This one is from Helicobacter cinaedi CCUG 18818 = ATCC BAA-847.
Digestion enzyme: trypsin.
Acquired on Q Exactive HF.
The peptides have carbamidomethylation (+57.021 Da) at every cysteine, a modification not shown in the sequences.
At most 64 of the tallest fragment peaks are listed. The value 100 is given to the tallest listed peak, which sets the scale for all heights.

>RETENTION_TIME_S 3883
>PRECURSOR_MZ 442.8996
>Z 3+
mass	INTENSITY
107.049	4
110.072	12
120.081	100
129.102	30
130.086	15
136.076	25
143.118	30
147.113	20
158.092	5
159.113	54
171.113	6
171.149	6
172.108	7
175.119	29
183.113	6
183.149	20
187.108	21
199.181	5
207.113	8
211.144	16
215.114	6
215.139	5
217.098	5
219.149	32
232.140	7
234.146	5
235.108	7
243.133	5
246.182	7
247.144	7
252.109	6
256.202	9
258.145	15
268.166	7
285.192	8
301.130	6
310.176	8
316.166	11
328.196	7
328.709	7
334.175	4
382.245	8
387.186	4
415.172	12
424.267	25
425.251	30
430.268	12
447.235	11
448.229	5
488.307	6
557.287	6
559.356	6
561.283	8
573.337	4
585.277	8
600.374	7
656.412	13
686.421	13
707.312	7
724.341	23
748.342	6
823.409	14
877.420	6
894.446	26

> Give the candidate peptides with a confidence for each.
VFSVAVYNHYK
Confidence in the match: confident

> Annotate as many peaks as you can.
110.072 = imm. H; 120.081 = imm. F; 129.102 = y1-H2O; 130.086 = y1-NH3; 136.076 = imm. Y; 147.113 = y1; 219.149 = a2; 247.144 = b2; 258.145 = internal SVA; 310.176 = y2; 316.166 = b3-H2O; 334.175 = b3; 415.172 = internal YNH; 447.235 = y3; 561.283 = y4; 707.312 = y5-NH3; 724.341 = y5; 823.409 = y6; 877.420 = y7-NH3; 894.446 = y7